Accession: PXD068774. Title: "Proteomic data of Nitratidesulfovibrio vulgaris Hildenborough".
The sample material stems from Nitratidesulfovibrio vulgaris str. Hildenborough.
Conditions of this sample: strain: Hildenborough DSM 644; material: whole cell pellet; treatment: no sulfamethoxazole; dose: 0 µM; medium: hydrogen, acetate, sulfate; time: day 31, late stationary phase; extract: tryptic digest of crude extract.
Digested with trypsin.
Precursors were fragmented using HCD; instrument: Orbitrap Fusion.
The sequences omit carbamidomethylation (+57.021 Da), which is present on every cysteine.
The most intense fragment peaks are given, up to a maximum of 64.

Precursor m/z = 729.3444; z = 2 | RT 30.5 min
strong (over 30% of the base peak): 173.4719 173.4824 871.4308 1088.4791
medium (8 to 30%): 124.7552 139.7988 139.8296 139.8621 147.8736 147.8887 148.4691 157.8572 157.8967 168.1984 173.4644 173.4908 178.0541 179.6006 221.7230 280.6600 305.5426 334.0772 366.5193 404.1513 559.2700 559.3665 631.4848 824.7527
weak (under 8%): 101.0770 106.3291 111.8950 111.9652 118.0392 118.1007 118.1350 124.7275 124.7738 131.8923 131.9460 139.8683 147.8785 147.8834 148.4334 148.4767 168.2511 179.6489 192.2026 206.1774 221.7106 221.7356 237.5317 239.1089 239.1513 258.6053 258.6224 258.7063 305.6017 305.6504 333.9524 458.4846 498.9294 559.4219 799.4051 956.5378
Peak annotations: 871.4308 = y9; 1088.4791 = y11
Sequence: LGGAAGCPADAEAAAR 60%
Neutral mass: 1456.674 Da